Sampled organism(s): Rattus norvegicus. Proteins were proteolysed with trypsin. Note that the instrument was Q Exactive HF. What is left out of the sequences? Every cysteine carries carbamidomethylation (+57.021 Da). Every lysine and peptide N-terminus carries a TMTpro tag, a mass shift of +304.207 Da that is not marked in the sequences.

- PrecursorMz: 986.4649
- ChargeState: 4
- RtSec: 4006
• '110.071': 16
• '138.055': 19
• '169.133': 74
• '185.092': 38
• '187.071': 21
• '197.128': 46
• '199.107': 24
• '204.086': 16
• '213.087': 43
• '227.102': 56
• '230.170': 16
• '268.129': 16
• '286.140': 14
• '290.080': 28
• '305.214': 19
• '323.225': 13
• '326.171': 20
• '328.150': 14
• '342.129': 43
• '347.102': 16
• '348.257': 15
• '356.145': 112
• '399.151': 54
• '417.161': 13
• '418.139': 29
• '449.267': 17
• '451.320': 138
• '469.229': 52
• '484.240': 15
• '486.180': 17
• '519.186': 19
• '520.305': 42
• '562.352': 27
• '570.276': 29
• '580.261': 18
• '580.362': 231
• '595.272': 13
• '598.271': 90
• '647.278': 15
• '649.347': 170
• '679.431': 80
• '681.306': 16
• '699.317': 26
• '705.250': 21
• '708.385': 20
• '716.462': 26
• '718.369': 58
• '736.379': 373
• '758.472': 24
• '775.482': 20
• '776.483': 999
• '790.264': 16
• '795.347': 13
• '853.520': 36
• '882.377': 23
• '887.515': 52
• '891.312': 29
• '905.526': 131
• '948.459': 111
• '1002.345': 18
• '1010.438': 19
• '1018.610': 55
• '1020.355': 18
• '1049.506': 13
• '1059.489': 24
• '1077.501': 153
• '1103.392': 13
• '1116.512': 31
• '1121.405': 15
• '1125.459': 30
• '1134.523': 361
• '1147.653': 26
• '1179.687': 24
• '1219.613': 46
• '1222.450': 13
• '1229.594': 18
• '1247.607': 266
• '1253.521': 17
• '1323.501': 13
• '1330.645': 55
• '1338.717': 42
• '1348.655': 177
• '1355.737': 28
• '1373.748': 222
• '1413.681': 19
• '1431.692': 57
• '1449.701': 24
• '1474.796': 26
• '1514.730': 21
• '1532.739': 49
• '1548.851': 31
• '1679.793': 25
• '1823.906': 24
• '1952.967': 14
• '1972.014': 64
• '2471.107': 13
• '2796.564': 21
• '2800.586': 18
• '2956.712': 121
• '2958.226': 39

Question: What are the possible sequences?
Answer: GSAESPDEGITTTEGEGECEQTPEELEPVEK
Confidence in the match: firm

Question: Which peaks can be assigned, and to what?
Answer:
451.320 → y1
580.362 → y2
679.431 → y3
776.483 → y4
905.526 → y5
1018.610 → y6
1147.653 → y7
1373.748 → y9
1474.796 → y10
449.267 → b2
520.305 → b3
649.347 → b4
736.379 → b5
948.459 → b7
1077.501 → b8
1134.523 → b9
1247.607 → b10
1348.655 → b11
1449.701 → b12
1679.793 → b14
562.352 → y2-H2O
758.472 → y4-H2O
887.515 → y5-H2O
1355.737 → y9-H2O
718.369 → b5-H2O
1059.489 → b8-H2O
1116.512 → b9-H2O
1229.594 → b10-H2O
1330.645 → b11-H2O
1431.692 → b12-H2O
1532.739 → b13-H2O
708.385 → a5
1049.506 → a8
1219.613 → a10
169.133 → int. PV-CO
185.092 → int. SP
187.071 → int. EG
197.128 → int. PV
199.107 → int. TP
213.087 → int. PD
227.102 → int. PE
290.080 → int. EC
326.171 → int. EPV
328.150 → int. TPE
342.129 → int. PDE
347.102 → int. GEC
356.145 → int. PEE
399.151 → int. PDEG
417.161 → int. TEGE
418.139 → int. CEQ
469.229 → int. PEEL
519.186 → int. CEQT
598.271 → int. PEELE
305.214 → whole tag

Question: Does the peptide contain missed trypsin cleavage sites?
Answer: No, none.

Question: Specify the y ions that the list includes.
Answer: y1, y2, y3, y4, y5, y6, y7, y9 and y10.

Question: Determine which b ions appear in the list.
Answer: b2, b3, b4, b5, b7, b8, b9, b10, b11, b12 and b14.